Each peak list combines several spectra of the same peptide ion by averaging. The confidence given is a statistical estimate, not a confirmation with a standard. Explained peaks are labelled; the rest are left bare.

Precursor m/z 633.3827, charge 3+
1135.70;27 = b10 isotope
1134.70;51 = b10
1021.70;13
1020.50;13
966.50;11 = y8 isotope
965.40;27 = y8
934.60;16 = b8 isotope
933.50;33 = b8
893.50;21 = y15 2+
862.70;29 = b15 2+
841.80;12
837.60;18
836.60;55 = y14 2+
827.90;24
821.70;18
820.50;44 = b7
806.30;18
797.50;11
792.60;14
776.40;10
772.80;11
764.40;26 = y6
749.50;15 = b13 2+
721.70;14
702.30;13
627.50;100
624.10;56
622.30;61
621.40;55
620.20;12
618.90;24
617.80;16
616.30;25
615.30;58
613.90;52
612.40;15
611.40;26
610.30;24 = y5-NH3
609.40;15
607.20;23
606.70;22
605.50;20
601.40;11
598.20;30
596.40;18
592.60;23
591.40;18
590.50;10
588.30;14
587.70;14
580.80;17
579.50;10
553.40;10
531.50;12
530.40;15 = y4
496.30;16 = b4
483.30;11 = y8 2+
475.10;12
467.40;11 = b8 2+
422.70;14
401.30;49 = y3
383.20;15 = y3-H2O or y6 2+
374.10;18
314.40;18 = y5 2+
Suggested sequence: ILLRPQVISNHPEIIR (0.99)
Modifications: none; From protein: Acetyl-CoA hydrolase (ach1, Q9UUJ9); Location: 345-360

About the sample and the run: Taxon: Schizosaccharomyces pombe. Fragmentation method: CID. Fragment tolerance: 0.5 m/z.